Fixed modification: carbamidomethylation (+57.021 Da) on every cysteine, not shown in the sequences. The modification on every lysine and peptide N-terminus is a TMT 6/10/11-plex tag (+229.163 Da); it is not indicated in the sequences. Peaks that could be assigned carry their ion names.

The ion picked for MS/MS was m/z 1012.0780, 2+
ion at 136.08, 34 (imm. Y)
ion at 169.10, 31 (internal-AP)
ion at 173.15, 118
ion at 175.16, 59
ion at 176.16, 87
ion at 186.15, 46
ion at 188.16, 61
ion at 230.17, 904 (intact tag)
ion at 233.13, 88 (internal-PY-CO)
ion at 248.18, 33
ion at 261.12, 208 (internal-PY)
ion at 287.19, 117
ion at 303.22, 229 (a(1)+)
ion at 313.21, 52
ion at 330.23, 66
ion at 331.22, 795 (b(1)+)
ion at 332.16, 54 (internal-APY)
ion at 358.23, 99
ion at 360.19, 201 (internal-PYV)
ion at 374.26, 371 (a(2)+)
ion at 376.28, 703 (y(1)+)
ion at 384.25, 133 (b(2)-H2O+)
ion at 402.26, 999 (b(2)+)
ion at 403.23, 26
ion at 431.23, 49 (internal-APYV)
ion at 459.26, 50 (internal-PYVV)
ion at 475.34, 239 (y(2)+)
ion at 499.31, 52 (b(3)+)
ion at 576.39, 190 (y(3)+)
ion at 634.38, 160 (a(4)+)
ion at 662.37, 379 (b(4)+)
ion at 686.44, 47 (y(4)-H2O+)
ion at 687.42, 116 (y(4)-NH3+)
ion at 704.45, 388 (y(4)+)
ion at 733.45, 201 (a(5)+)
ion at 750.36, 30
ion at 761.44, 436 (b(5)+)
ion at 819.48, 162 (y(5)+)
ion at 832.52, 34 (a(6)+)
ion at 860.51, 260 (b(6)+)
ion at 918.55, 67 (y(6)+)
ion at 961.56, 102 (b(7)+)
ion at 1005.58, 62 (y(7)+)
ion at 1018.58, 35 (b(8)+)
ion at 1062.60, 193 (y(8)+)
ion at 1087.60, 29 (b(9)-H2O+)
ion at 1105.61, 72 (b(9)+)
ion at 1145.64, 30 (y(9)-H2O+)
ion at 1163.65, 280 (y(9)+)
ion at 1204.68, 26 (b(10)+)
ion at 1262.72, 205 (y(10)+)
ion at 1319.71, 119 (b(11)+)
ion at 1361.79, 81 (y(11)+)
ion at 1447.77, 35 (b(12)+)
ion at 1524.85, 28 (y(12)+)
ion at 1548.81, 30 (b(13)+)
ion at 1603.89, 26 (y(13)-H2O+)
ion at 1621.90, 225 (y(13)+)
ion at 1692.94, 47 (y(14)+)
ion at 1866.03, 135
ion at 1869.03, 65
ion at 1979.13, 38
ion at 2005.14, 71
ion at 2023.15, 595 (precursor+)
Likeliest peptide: TAPYVVTGSVDQTVK
Reliability: very high
Also possible: nothing close
Mods: only the fixed ones
Elemental formula: C85[13C]8H153N19[15N]2O28
Monoisotopic mass: 2022.1403 Da
Order taken from the database: none

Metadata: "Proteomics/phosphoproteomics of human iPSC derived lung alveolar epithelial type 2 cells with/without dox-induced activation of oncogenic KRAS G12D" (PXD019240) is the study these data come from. This one is from Homo sapiens. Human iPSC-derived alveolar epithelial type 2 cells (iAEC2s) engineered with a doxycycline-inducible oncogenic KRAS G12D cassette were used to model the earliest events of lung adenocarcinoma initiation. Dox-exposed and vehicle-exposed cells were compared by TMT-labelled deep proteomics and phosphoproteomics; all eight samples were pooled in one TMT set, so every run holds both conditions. The sample: strain: iPSC line with NKX2-1 GFP and SFTPC tdTomato reporters; material: iPSC-derived alveolar epithelial type 2 cells; genotype: doxycycline-inducible KRAS G12D in AAVS1; extract: whole proteome; tmt mix: doxycycline vs vehicle. Protease used: trypsin. The instrument was Q Exactive HF-X. Multiply charged fragments may be listed at their singly charged m/z, since the data were charge-deconvoluted.